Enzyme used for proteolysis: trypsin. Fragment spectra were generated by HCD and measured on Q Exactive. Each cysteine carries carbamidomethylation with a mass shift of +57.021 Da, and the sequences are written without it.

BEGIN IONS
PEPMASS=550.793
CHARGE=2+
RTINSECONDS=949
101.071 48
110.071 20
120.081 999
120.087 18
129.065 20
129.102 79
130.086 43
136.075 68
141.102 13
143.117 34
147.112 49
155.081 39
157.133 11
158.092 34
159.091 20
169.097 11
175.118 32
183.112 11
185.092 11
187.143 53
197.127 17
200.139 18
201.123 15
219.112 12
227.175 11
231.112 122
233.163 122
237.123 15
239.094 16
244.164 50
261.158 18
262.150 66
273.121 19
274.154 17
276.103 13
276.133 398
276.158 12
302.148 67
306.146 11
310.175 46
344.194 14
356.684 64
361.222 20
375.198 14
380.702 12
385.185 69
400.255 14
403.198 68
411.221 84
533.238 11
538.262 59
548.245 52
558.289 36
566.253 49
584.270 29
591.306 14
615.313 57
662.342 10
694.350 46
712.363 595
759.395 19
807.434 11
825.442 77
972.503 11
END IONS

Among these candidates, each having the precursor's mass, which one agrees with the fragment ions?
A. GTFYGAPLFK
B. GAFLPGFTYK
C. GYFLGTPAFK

B, sequence GAFLPGFTYK. Matched fragment ions of the b and y series: 2 for A, 10 for B and 2 for C.

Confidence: firm, 99%
Labelled peaks:
- a2, 101.071
- imm. F, 120.081
- b2, 129.065
- y1-H2O, 129.102
- y1-NH3, 130.086
- imm. Y, 136.075
- y1, 147.112
- int PG, 155.081
- int AF, 219.112
- int FL-CO, 233.163
- int FL, 261.158
- b3, 276.133
- int PGF, 302.148
- int GFT, 306.146
- y2, 310.175
- y6 2+, 356.684
- int PGFT, 403.198
- y3, 411.221
- y4, 558.289
- y5, 615.313
- y6-H2O, 694.350
- y6, 712.363
- y7-H2O, 807.434
- y7, 825.442